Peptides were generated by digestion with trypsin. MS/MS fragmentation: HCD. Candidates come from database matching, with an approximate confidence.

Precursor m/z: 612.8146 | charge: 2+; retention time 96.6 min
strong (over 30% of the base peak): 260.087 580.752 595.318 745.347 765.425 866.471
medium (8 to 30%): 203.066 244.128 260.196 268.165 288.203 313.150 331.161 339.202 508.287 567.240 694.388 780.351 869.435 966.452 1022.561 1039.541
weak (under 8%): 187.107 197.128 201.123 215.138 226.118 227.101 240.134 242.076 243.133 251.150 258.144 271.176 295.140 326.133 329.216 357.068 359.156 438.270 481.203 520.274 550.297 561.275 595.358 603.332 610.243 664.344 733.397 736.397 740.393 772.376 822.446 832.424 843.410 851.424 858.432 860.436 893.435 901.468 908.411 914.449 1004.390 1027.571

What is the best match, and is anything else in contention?
SDGVTAVSGYLR - 0.99

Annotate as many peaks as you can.
866.471 y8
260.087 b3
765.425 y7
595.318 y5
694.388 y6
203.066 b2
331.161 a4
244.128 internal VSG
1022.561 y10
288.203 y2
508.287 y4
187.107 internal VS
271.176 y2-NH3
226.118 internal VSG-H2O
258.144 internal GVT
201.123 internal VT
240.134 internal GVT-H2O
359.156 b4
242.076 b3-H2O

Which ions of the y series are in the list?
y2, y4, y5, y6, y7, y8 and y10.

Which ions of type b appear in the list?
b2, b3 and b4.